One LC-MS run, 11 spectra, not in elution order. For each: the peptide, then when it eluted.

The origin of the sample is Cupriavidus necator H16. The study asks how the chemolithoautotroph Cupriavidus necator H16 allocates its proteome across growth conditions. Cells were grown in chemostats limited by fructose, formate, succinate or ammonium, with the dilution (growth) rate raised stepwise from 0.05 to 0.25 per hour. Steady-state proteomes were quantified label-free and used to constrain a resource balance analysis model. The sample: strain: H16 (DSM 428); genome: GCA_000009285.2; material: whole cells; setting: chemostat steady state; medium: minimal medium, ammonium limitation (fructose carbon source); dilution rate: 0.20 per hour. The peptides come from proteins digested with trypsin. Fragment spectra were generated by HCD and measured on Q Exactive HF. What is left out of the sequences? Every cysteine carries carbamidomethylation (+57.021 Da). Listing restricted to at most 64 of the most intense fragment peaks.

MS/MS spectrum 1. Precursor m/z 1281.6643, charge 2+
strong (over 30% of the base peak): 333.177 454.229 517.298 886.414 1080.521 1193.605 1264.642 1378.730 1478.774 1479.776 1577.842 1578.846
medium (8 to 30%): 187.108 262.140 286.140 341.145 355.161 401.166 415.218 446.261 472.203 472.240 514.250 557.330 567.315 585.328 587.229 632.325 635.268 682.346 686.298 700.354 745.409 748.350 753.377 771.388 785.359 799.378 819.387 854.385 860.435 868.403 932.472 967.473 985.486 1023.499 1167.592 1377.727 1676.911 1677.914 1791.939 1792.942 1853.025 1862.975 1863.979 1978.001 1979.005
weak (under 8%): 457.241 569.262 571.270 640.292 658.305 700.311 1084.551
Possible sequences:
- SVIDGLDADVVTLALGYDIDAIADK	99%
Assigned peaks: 262.140 = y2 +DK; 333.177 = y3 +A; 446.261 = y4 +I; 517.298 = y5 +A; 632.325 = y6 +D; 745.409 = y7 +I; 860.435 = y8 +D; 1023.499 = y9 +Y; 1080.521 = y10 +G; 1193.605 = y11 +L; 1264.642 = y12 +A; 1377.727 = y13 +L; 1478.774 = y14 +T; 1577.842 = y15 +V; 1676.911 = y16 +V; 1791.939 = y17 +D; 1862.975 = y18 +A; 1978.001 = y19 +D; 187.108 = b2 +SV; 415.218 = b4 +ID; 472.240 = b5 +G; 585.328 = b6 +L; 700.354 = b7 +D; 771.388 = b8 +A; 886.414 = b9 +D; 985.486 = b10 +V; 1084.551 = b11 +V; 454.229 = b5-H2O; 567.315 = b6-H2O; 682.346 = b7-H2O; 753.377 = b8-H2O; 868.403 = b9-H2O; 967.473 = b10-H2O; 1167.592 = b12-H2O; 557.330 = a6; 286.140 = internal IDG; 401.166 = internal DGLD; 1378.730 = y13 iso1; 1479.776 = y14 iso1; 1578.846 = y15 iso1; 1677.914 = y16 iso1; 1792.942 = y17 iso1; 1863.979 = y18 iso1; 1979.005 = y19 iso1
Retention time: 80.8 min

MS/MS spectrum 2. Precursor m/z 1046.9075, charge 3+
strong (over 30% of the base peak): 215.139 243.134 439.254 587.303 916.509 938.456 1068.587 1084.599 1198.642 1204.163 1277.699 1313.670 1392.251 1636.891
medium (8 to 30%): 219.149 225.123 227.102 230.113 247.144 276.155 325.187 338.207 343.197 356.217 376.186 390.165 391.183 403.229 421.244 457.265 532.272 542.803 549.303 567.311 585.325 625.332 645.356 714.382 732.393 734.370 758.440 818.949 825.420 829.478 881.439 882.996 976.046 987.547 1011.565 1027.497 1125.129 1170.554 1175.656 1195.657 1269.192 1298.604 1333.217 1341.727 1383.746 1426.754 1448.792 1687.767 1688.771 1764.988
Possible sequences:
- ELLTQFGTLNASVKPLLDNPASAILEIDR	99%
Assigned peaks: 403.229 = y3 +IDR; 532.272 = y4 +E; 645.356 = y5 +L; 758.440 = y6 +I; 829.478 = y7 +A; 916.509 = y8 +S; 987.547 = y9 +A; 1084.599 = y10 +P; 542.803 = y10++; 1198.642 = y11 +N; 1313.670 = y12 +D; 1426.754 = y13 +L; 1636.891 = y15 +PL; 818.949 = y15++; 1764.988 = y16 +K; 882.996 = y16++; 976.046 = y18++ +SV; 1011.565 = y19++ +A; 1068.587 = y20++ +N; 1125.129 = y21++ +L; 1175.656 = y22++ +T; 1204.163 = y23++ +G; 1277.699 = y24++ +F; 1341.727 = y25++ +Q; 1392.251 = y26++ +T; 1448.792 = y27++ +L; 243.134 = b2 +EL; 356.217 = b3 +L; 457.265 = b4 +T; 585.325 = b5 +Q; 732.393 = b6 +F; 1195.657 = y23-NH3++; 1269.192 = y24-NH3++; 1333.217 = y25-NH3++; 1383.746 = y26-NH3++; 225.123 = b2-H2O; 338.207 = b3-H2O; 439.254 = b4-H2O; 567.311 = b5-H2O; 714.382 = b6-H2O; 215.139 = a2; 230.113 = internal TQ; 325.187 = internal LTQ-H2O; 343.197 = internal LTQ
Retention time: 68.1 min

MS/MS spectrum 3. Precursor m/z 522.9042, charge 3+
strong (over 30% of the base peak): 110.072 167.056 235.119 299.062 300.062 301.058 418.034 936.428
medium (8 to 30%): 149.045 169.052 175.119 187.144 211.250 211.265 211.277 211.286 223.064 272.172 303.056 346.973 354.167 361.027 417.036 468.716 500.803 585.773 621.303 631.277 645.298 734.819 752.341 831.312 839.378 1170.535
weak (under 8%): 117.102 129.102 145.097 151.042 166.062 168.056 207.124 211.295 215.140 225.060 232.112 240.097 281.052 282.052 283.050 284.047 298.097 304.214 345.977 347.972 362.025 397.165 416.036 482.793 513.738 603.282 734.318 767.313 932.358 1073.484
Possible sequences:
- VCHPHPSMSEVMR	99%
Assigned peaks: 175.119 = y1 +R; 621.303 = y5; 752.341 = y6 +M; 839.378 = y7 +S; 936.428 = y8 +P; 468.716 = y8++; 1073.484 = y9 +H; 1170.535 = y10 +P; 585.773 = y10++; 734.318 = y12++ +CH; 397.165 = b3 +VCH; 631.277 = b5 +PH; 645.298 = y11-H2O++; 232.112 = a2; 603.282 = a5; 110.072 = H immonium
Retention time: 21.1 min

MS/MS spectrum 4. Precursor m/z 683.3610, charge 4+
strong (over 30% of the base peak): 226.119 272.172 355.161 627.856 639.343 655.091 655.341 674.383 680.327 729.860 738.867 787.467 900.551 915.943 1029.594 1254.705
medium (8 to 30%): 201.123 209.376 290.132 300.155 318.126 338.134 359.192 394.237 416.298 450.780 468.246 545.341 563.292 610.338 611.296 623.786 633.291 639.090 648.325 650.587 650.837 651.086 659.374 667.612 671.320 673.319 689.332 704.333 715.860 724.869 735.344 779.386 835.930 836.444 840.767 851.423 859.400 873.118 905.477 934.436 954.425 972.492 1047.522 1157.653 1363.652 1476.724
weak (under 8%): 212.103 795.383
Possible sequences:
- IPNTHLVM[Oxidation]HGSSSVPQELLEEIRK	99%
Assigned peaks: 416.298 = y3 +IRK; 545.341 = y4 +E; 674.383 = y5 +E; 787.467 = y6 +L; 394.237 = y6++; 900.551 = y7 +L; 450.780 = y7++; 1029.594 = y8 +E; 1157.653 = y9 +Q; 1254.705 = y10 +P; 627.856 = y10++; 836.444 = y15++; 840.767 = y22+++; 873.118 = y23+++ +P; 655.091 = y23++++; 563.292 = b5; 689.332 = b13++; 1476.724 = b14 +V; 738.867 = b14++; 851.423 = b16++ +PQ; 915.943 = b17++ +E; 972.492 = b18++ +L; 680.327 = b13-H2O++; 729.860 = b14-H2O++; 212.103 = internal PN; 226.119 = internal PQ; 355.161 = internal PQE; 468.246 = internal PQEL; 655.341 = y23++++ iso1
Retention time: 39.8 min

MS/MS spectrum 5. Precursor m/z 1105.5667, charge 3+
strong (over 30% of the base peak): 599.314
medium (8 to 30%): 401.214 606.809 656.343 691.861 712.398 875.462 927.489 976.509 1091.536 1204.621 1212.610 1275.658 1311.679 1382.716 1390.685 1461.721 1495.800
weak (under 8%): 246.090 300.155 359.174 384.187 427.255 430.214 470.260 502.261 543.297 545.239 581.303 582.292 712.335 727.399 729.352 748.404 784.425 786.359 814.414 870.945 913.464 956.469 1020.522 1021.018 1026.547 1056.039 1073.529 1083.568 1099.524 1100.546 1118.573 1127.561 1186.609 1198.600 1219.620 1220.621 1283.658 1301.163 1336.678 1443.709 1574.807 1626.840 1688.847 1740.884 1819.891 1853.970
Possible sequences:
- LALEGDKGELGEVAIMNLADALDTYIPTPER	99%
Assigned peaks: 401.214 = y3 +PER; 502.261 = y4 +T; 712.398 = y6 +IP; 875.462 = y7 +Y; 976.509 = y8 +T; 1091.536 = y9 +D; 1204.621 = y10 +L; 1275.658 = y11 +A; 1390.685 = y12 +D; 1461.721 = y13 +A; 1574.807 = y14 +L; 1688.847 = y15 +N; 1819.891 = y16 +M; 427.255 = b4; 727.399 = b7 +GDK; 784.425 = b8 +G; 913.464 = b9 +E; 1026.547 = b10 +L; 1083.568 = b11 +G; 1212.610 = b12 +E; 606.809 = b12++; 1311.679 = b13 +V; 656.343 = b13++; 1382.716 = b14 +A; 691.861 = b14++; 1495.800 = b15 +I; 748.404 = b15++; 1626.840 = b16 +M; 1740.884 = b17 +N; 870.945 = b17++; 1853.970 = b18 +L; 927.489 = b18++; 1020.522 = b20++ +AD; 1056.039 = b21++ +A; 1220.621 = b24++ +LDT; 384.187 = y3-NH3; 582.292 = y5-NH3; 1073.529 = y9-H2O; 1186.609 = y10-H2O; 1443.709 = y13-H2O; 246.090 = internal MN; 300.155 = internal LEG; 359.174 = internal IMN; 430.214 = internal AIMN; 1021.018 = b20++ iso1
Retention time: 73.7 min

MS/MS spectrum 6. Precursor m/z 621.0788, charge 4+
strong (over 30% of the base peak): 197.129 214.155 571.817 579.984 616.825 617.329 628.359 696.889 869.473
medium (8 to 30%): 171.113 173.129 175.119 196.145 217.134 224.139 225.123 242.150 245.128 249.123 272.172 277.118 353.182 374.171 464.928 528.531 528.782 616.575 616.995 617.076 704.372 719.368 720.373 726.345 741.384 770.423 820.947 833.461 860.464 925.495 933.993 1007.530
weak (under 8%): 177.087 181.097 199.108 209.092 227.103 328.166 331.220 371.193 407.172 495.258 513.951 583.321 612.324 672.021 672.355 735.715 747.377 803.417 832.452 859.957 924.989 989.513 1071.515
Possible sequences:
- QIEPFEPTFHLGQEVAVVERR	99%
Assigned peaks: 175.119 = y1 +R; 331.220 = y2 +R; 571.817 = y10++; 628.359 = y11++ +L; 696.889 = y12++ +H; 464.928 = y12+++; 770.423 = y13++ +F; 513.951 = y13+++; 820.947 = y14++ +T; 869.473 = y15++ +P; 579.984 = y15+++; 933.993 = y16++ +E; 1007.530 = y17++ +F; 672.021 = y17+++; 704.372 = y18+++ +P; 528.531 = y18++++; 242.150 = b2 +QI; 371.193 = b3 +E; 860.464 = y15-H2O++; 924.989 = y16-H2O++; 224.139 = b2-H2O; 225.123 = b2-NH3; 353.182 = b3-H2O; 726.345 = b6-H2O; 1071.515 = b9-H2O; 214.155 = a2; 616.575 = parent-H2O++++; 616.825 = parent-NH3++++; 171.113 = internal LG; 181.097 = internal PT-H2O; 199.108 = internal PT; 209.092 = internal EP-H2O; 217.134 = internal PF-CO; 227.103 = internal EP; 245.128 = internal PF; 249.123 = internal TF; 277.118 = internal FE; 374.171 = internal EPF; 528.782 = y18++++ iso1; 617.076 = parent-NH3++++ iso1; 617.329 = parent-NH3++++ iso2; 672.355 = y17+++ iso1; 925.495 = y16-H2O++ iso1
Retention time: 46.8 min

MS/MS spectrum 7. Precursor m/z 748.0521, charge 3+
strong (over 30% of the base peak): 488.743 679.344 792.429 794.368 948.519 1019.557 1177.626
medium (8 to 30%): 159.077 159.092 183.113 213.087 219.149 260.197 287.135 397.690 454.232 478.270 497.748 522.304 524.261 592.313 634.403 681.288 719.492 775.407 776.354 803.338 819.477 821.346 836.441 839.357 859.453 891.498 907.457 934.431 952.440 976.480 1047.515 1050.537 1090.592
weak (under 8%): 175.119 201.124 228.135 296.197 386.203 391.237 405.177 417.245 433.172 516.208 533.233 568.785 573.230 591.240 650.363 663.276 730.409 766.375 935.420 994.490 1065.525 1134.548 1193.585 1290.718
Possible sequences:
- SAPDGYTFLISAAGVISNSMIK	99%
Assigned peaks: 260.197 = y2 +IK; 391.237 = y3 +M; 478.270 = y4 +S; 592.313 = y5 +N; 679.344 = y6 +S; 792.429 = y7 +I; 891.498 = y8 +V; 948.519 = y9 +G; 1019.557 = y10 +A; 1090.592 = y11 +A; 1177.626 = y12 +S; 1290.718 = y13 +I; 159.077 = b2 +SA; 591.240 = b6; 839.357 = b8 +TF; 952.440 = b9 +L; 1065.525 = b10 +I; 775.407 = y7-NH3; 573.230 = b6-H2O; 821.346 = b8-H2O; 934.431 = b9-H2O; 1047.515 = b10-H2O; 1134.548 = b11-H2O; 228.135 = a3; 183.113 = internal IS-H2O; 201.124 = internal IS; 213.087 = internal PD; 287.135 = internal SAAG; 433.172 = internal PDGY; 681.288 = internal PDGYTF
Retention time: 73.6 min

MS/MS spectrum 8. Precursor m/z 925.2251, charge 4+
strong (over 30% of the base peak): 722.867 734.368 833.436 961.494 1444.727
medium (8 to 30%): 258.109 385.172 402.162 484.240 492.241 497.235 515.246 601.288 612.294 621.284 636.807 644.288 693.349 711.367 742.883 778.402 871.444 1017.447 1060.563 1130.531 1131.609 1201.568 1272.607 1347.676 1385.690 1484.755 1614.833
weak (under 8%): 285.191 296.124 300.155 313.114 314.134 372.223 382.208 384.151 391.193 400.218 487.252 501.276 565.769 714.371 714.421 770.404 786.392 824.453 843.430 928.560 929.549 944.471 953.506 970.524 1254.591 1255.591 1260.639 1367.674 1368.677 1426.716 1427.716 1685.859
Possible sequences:
- GGSEAIESNTALAALVAEGLSAAGLPSEAVQVIETTDR	99%
Assigned peaks: 391.193 = y3 +TDR; 492.241 = y4 +T; 621.284 = y5 +E; 734.368 = y6 +I; 833.436 = y7 +V; 961.494 = y8 +Q; 1060.563 = y9 +V; 1131.609 = y10 +A; 1260.639 = y11 +E; 1347.676 = y12 +S; 1444.727 = y13 +P; 722.867 = y13++; 1614.833 = y15 +GL; 1685.859 = y16 +A; 843.430 = y16++; 402.162 = b5; 515.246 = b6 +I; 644.288 = b7 +E; 1017.447 = b11; 1130.531 = b12 +L; 1201.568 = b13 +A; 1272.607 = b14 +A; 1385.690 = b15 +L; 1484.755 = b16 +V; 944.471 = y8-NH3; 1426.716 = y13-H2O; 770.404 = y14-H2O++; 313.114 = b4-H2O; 384.151 = b5-H2O; 497.235 = b6-H2O; 1254.591 = b14-H2O; 1367.674 = b15-H2O; 487.252 = a6; 258.109 = internal AEG; 296.124 = internal PSE-H2O; 300.155 = internal VAE; 314.134 = internal PSE; 385.172 = internal PSEA; 400.218 = internal NTAL; 484.240 = internal PSEAV; 612.294 = internal PSEAVQ; 1255.591 = b14-H2O iso1; 1368.677 = b15-H2O iso1; 1427.716 = y13-H2O iso1
Retention time: 84.2 min

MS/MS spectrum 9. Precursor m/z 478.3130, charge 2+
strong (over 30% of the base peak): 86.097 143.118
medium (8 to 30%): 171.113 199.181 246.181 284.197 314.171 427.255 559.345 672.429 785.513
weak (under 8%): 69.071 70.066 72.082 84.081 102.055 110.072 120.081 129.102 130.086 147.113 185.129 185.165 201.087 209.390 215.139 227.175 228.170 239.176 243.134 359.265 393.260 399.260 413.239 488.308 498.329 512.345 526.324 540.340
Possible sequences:
- LAELGLIVK	99%
Assigned peaks: 147.113 = y1 +K; 246.181 = y2 +V; 359.265 = y3 +I; 185.129 = b2 +LA; 314.171 = b3 +E; 427.255 = b4 +L; 129.102 = y1-H2O; 130.086 = y1-NH3; 228.170 = y2-H2O; 512.345 = y5-NH3; 399.260 = a4; 143.118 = internal LG-CO; 171.113 = internal LG; 199.181 = internal LI-CO; 201.087 = internal AE; 215.139 = internal EL-CO; 227.175 = internal LI; 243.134 = internal EL; 284.197 = internal LGL; 413.239 = internal ELGL; 72.082 = V immonium; 84.081 = K-NH3 immonium; 86.097 = L/I immonium; 102.055 = E immonium
Retention time: 51.2 min

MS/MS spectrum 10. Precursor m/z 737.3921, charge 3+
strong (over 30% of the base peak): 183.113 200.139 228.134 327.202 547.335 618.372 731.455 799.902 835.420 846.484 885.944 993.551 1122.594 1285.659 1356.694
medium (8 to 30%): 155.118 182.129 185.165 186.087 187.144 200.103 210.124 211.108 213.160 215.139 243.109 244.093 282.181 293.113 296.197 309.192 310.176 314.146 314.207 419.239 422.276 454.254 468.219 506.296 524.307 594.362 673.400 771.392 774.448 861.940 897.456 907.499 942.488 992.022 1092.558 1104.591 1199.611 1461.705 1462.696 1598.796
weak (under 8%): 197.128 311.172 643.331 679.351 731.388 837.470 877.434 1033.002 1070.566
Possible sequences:
- QVVLTAGGQAYEFDIAPFRK	99%
Assigned peaks: 547.335 = y4; 618.372 = y5 +A; 731.455 = y6 +I; 846.484 = y7 +D; 993.551 = y8 +F; 1122.594 = y9 +E; 1285.659 = y10 +Y; 643.331 = y10++; 1356.694 = y11 +A; 771.392 = y13++ +GQ; 1598.796 = y14 +G; 799.902 = y14++; 835.420 = y15++ +A; 885.944 = y16++ +T; 942.488 = y17++ +L; 992.022 = y18++ +V; 228.134 = b2 +QV; 327.202 = b3 +V; 1104.591 = y9-H2O; 877.434 = y16-NH3++; 210.124 = b2-H2O; 211.108 = b2-NH3; 309.192 = b3-H2O; 310.176 = b3-NH3; 422.276 = b4-H2O; 524.307 = b5-NH3; 594.362 = b6-H2O; 907.499 = b10-H2O; 1070.566 = b11-H2O; 1199.611 = b12-H2O; 1461.705 = b14-H2O; 1462.696 = b14-NH3; 200.139 = a2; 731.388 = parent-H2O+++; 185.165 = internal VL-CO; 186.087 = internal GQ; 187.144 = internal LT-CO; 197.128 = internal LT-H2O; 200.103 = internal QA; 213.160 = internal VL; 215.139 = internal LT; 243.109 = internal GGQ; 282.181 = internal IAP; 293.113 = internal YE; 296.197 = internal VLT-H2O; 314.146 = internal AGGQ; 314.207 = internal VLT
Retention time: 50.1 min

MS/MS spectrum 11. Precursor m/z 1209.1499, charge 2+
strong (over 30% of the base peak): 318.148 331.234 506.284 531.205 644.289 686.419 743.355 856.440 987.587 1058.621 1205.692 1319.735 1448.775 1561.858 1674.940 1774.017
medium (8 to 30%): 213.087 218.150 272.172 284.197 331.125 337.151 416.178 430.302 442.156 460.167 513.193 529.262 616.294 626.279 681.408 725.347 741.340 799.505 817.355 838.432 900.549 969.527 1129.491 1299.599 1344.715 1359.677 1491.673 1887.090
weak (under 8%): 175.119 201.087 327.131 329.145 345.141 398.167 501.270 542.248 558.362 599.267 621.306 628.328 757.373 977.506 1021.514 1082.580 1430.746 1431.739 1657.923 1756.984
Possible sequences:
- DSGAEAIVILENFASTLQQVLAK	99%
Assigned peaks: 218.150 = y2 +AK; 331.234 = y3 +L; 430.302 = y4 +V; 558.362 = y5 +Q; 686.419 = y6 +Q; 799.505 = y7 +L; 900.549 = y8 +T; 987.587 = y9 +S; 1058.621 = y10 +A; 1205.692 = y11 +F; 1319.735 = y12 +N; 1448.775 = y13 +E; 1561.858 = y14 +L; 1674.940 = y15 +I; 1774.017 = y16 +V; 1887.090 = y17 +I; 331.125 = b4; 460.167 = b5 +E; 531.205 = b6 +A; 644.289 = b7 +I; 743.355 = b8 +V; 856.440 = b9 +I; 969.527 = b10 +L; 1359.677 = b13 +ENF; 1431.739 = y13-NH3; 1657.923 = y15-NH3; 1756.984 = y16-NH3; 442.156 = b5-H2O; 513.193 = b6-H2O; 626.279 = b7-H2O; 725.347 = b8-H2O; 838.432 = b9-H2O; 616.294 = a7; 201.087 = internal AE; 284.197 = internal AIV; 329.145 = internal GAEA; 345.141 = internal SGAE
Retention time: 100.2 min